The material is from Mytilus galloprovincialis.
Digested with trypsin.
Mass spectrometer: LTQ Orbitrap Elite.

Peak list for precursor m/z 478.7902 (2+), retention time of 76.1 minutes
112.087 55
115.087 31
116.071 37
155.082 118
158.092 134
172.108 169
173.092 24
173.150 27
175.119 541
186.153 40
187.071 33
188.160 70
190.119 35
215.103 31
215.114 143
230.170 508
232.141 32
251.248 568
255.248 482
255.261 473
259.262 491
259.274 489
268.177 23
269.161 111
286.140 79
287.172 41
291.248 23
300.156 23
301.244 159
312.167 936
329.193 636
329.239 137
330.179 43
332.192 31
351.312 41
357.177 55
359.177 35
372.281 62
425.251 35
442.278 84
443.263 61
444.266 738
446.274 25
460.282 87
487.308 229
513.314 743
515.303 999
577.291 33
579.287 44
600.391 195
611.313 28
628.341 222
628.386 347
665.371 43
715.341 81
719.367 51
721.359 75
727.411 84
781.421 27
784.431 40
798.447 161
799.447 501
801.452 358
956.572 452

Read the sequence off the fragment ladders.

Precursor m/z 478.7902 at 2+ works out to 955.566 Da neutral mass.

We read the y series from the C-terminus, starting from water plus a proton (19.018):
y1 175.119: +156.101 = R
y2 232.141: +57.022 = G
y3 329.193: +97.052 = P
y4 442.278: +113.085 = L/I
y5 513.314: +71.036 = A
y6 628.341: +115.027 = D
The last y ion falls 328.23 short of MH+, which corresponds to V with the terminal +229.16

b ladder, starting at 1.007 for a proton, read from the N-terminus:
b1 329.239: +328.232 = V with the terminal +229.16
b2 444.266: +115.027 = D
b3 515.303: +71.037 = A
b4 628.386: +113.083 = L/I
From: last b ion; to: whole peptide (MH+ - H2O); difference: 310.18 = a gap, left open

For the matched peptide, (tmt)-VDAIPGR, the calculated mass is 955.565 Da. Note that the steps do not separate L from I.

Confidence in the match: confident, 99%
Fragment assignments: {"imm. R-NH3": 112.087, "int(PG)": 155.082, "y1-NH3": 158.092, "y1": 175.119, "int(DA)": 187.071, "y2-NH3": 215.114, "whole tag": 230.170, "y2": 232.141, "int(DAI)": 300.156, "a1": 301.244, "y3-NH3": 312.167, "y3": 329.193, "b1": 329.239, "y4-NH3": 425.251, "y4": 442.278, "b2": 444.266, "a3": 487.308, "y5": 513.314, "b3": 515.303, "a4": 600.391, "y6-NH3": 611.313, "y6": 628.341, "b4": 628.386, "p": 956.572}